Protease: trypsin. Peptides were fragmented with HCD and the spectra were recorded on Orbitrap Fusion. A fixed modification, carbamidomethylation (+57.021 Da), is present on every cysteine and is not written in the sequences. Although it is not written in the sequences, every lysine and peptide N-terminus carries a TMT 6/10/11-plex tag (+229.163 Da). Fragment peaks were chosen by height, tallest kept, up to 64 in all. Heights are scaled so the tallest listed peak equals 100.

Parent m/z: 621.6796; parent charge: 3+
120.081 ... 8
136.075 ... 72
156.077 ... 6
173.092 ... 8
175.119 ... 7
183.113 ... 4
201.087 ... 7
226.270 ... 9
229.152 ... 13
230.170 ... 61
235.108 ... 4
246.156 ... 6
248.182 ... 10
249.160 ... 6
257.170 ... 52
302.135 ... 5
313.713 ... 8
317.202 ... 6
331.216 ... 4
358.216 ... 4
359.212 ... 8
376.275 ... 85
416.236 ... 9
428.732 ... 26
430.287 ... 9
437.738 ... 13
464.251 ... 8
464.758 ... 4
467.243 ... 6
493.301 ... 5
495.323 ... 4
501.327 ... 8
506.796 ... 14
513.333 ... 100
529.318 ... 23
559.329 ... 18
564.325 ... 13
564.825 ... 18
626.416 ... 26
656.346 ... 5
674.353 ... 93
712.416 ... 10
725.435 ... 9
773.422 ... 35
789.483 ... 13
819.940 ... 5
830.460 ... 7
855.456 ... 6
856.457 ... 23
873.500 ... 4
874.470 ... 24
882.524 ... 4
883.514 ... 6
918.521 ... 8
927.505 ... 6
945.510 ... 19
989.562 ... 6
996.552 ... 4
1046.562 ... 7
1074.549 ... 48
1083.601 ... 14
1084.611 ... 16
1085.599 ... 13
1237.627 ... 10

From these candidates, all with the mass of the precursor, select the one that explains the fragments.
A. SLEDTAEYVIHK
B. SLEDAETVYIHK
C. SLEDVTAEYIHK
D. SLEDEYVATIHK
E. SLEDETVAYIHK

Result: C, SLEDVTAEYIHK. The matched b and y ions number 10 for A, 12 for B, 16 for C, 10 for D and 12 for E.

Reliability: firm, 99%
Peaks accounted for: 376.275: y1; 513.333: y2; 257.170: y2^2; 626.416: y3; 313.713: y3^2; 789.483: y4; 918.521: y5; 989.562: y6; 317.202: b1; 430.287: b2; 559.329: b3; 674.353: b4; 773.422: b5; 874.470: b6; 945.510: b7; 1074.549: b8; 495.323: y2-H2O; 656.346: b4-H2O; 856.457: b6-H2O; 927.505: b7-H2O; 173.092: internal TA; 201.087: internal AE; 302.135: internal TAE; 136.075: immonium Y; 230.170: whole tag